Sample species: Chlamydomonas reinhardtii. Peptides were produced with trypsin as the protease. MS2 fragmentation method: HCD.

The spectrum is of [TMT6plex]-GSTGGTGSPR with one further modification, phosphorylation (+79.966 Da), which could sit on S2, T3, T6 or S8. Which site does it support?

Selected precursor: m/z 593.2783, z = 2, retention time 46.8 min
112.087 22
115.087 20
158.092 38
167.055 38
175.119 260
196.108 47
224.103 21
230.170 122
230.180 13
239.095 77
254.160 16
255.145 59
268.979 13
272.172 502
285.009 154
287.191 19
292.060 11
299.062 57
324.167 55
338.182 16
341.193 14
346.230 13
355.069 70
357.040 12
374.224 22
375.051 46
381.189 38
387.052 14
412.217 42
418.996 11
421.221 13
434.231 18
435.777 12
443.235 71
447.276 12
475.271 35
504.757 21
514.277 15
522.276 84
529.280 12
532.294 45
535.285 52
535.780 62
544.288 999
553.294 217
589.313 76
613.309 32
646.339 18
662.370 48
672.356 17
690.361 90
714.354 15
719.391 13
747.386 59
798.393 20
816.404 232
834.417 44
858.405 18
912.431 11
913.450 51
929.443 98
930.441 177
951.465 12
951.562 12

Modification site S8, peptide [TMT6plex]-GSTGGTGS[Phospho]PR. With the modification on S8 there is a fit to b6 at 690.361 and b7 at 747.386; with it on T6 there is not. Take b5 at 589.313, b6 at 690.361 and b7 at 747.386: this evidence fits S8 and not T3. Compatible with b5 at 589.313, b6 at 690.361 and b7 at 747.386: S8. Not compatible: S2.

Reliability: secure
Fragment matches: 175.12 = y1 | 272.17 = y2 | 287.19 = b1 | 374.22 = b2 | 475.27 = b3 | 532.29 = b4 | 589.31 = b5 | 690.36 = b6 | 747.39 = b7 | 158.09 = y1-NH3 | 254.16 = y2-H2O | 255.15 = y2-NH3 | 341.19 = y3-H3PO4 | 613.31 = y7-H3PO4 | 714.35 = y8-H3PO4 | 514.28 = b4-H2O | 672.36 = b6-H2O | 816.40 = b8-H3PO4 | 913.45 = b9-H3PO4 | 346.23 = a2 | 447.28 = a3 | 662.37 = a6 | 719.39 = a7 | 544.29 = parent-H3PO4++ | 112.09 = imm(R-NH3) | 230.17 = tag ion